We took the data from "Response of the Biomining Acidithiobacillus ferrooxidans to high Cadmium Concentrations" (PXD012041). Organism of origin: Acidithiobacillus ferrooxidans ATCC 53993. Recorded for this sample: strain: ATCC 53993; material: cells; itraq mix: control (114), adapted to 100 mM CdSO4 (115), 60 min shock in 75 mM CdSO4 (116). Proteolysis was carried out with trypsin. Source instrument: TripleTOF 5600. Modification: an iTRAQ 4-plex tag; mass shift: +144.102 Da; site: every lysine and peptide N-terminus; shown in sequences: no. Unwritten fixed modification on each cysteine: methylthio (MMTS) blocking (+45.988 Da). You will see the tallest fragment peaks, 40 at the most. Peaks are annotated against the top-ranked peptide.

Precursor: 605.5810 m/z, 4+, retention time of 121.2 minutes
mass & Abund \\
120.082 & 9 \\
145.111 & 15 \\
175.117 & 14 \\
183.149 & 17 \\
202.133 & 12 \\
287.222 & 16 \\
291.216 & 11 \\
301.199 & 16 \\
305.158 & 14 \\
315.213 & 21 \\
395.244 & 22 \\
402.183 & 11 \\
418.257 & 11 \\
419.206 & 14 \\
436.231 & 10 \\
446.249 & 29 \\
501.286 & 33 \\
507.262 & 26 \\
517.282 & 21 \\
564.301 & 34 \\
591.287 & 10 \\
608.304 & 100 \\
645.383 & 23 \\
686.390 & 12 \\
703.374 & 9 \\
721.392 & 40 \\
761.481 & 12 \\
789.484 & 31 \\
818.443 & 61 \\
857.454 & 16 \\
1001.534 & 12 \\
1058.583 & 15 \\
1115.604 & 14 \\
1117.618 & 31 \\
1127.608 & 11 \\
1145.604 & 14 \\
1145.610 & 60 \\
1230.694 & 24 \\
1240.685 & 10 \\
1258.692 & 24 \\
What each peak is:
608.304 → y5
818.443 → y7
1145.610 → b9
721.392 → y6
564.301 → b9-H2O^2+
501.286 → b7^2+
1117.618 → a9
789.484 → b5
446.249 → b3
507.262 → y4
1258.692 → b10
1230.694 → a10
395.244 → b5^2+
517.282 → b4
315.213 → b2
1058.583 → b8
305.158 → y2-NH3
419.206 → y3-NH3
175.117 → y1
761.481 → a5
686.390 → b11^2+
1127.608 → b9-H2O
418.257 → a3
1240.685 → b10-H2O
436.231 → y3
591.287 → y5-NH3
120.082 → imm F
703.374 → y6-H2O
First choice: GLMAKPDGSIIETPITANFR
Estimated confidence: 99%
Modified residues: only the fixed ones
Formula: C102[13C]6H179N27[15N]2O31S
Error: -9.7 ppm
Intensity explained: 80%
Bonds covered: 15 of 19
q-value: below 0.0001
Source protein: DNA-directed RNA polymerase subunit beta' (rpoC, A0A179B8W5)
Location: 732-751
Taxon: Acidithiobacillus ferrooxidans
Observed mass: 2418.295 Da